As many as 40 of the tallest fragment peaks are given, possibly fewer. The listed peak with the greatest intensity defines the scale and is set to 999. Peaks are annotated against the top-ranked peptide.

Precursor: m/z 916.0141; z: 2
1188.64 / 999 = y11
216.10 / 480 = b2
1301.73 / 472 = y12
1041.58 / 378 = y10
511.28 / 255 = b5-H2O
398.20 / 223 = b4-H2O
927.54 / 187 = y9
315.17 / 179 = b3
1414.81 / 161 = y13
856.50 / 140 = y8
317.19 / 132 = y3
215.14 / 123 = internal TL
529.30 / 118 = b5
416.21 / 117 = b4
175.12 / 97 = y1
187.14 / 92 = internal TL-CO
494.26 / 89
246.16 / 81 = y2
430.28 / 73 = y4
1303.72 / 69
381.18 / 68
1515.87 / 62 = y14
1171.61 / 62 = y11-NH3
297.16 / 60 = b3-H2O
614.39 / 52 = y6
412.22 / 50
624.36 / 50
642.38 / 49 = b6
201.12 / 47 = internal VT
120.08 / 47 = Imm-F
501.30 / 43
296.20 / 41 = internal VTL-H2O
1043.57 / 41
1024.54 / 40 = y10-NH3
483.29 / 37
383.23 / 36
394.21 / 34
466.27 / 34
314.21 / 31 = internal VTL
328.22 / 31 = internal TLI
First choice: TNVTLIFNANQALLAAR via the M+1 peak
Posterior probability: 90%
Molecular formula: C81H136N24O24 | Explained intensity: 90% | Bonds covered: 13 of 16

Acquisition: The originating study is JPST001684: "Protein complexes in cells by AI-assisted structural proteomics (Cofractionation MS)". Sample origin: Bacillus subtilis subsp. subtilis str. 168. Experimental condition: strain: 168. Protease for the digest: trypsin. Instrument | Q Exactive.